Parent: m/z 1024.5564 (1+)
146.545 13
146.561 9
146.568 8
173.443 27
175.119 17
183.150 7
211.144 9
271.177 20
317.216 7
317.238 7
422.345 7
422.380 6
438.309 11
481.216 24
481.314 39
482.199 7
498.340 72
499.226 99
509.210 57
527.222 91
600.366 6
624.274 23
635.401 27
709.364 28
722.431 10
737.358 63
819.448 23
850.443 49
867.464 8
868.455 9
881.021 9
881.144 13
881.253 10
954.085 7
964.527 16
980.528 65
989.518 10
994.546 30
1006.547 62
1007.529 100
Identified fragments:
- 175.12: y1 +R
- 498.34: y4 +PIL
- 635.40: y5 +H
- 722.43: y6 +S
- 527.22: b5
- 624.27: b6 +P
- 737.36: b7 +I
- 850.44: b8 +L
- 481.31: y4-NH3
- 819.45: y7-NH3
- 509.21: b5-H2O
- 499.23: a5
- 709.36: a7
- 1006.55: precursor-H2O
- 1007.53: precursor-NH3
- 183.15: PI-CO internal
- 211.14: PI internal
Assignment: STNSHPILR
Assignment confidence: very strong, 99%
Elemental formula: C43H73N15O14
Intensity explained: 70%
Bond coverage: 6 of 8
Protein: F-box only protein 11 (FBXO11, Q86XK2)
Organism: Homo sapiens
Precursor neutral mass: 1023.549 Da

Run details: Sample: Homo sapiens. These are peptides measured without any protease digest. Run on Orbitrap Fusion.